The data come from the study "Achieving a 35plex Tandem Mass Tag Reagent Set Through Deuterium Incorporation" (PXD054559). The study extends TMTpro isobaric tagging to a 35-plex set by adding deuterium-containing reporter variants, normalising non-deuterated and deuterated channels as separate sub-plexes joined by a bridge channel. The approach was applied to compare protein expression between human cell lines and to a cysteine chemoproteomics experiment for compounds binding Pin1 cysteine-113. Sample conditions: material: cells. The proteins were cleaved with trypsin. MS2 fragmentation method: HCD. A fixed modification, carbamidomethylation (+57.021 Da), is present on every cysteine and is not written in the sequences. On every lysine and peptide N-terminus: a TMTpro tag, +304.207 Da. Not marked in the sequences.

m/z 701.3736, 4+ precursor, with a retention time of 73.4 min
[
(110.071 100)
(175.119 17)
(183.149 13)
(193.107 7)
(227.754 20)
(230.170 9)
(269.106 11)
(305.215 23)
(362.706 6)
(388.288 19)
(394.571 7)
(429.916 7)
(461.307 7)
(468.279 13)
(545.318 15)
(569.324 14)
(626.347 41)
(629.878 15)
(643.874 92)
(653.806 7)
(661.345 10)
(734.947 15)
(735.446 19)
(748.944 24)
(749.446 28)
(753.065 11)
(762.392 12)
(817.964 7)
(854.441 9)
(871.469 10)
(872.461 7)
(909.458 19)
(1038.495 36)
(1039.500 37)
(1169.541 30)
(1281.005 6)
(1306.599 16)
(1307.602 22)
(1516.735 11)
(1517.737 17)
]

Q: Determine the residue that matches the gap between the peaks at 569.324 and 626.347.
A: The distance between the peaks is 57.023, which fits the residue mass of glycine (G), 57.021.

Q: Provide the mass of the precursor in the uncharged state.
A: By the relation M = (m/z − 1.00728) × 4, M is 2801.465 Da.

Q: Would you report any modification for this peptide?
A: None.

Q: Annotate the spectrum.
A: Imm-H (110.07) | y1 (175.12) | internal-HM (269.11) | whole tag (305.22) | b1 (468.28) | b9^3+ (545.32) | b2 (569.32) | b3 (626.35) | b6^2+ (643.87) | y10^2+ (653.81) | y5 (661.35) | b8^2+ (748.94) | b8^2+ M+1 (749.45) | y6 (762.39) | b5 (854.44) | y7 (909.46) | y8 (1038.50) | y8 M+1 (1039.50) | y9 (1169.54) | y10 (1306.60) | y10 M+1 (1307.60) | y12 (1516.74) | y12 M+1 (1517.74)

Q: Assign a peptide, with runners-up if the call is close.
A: YTGPMKPIHMEFTNMLQR
Chance of being right: 99%

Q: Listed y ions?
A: y1, y5, y6, y7, y8, y9, y10 and y12.

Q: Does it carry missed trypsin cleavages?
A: The peptide contains none.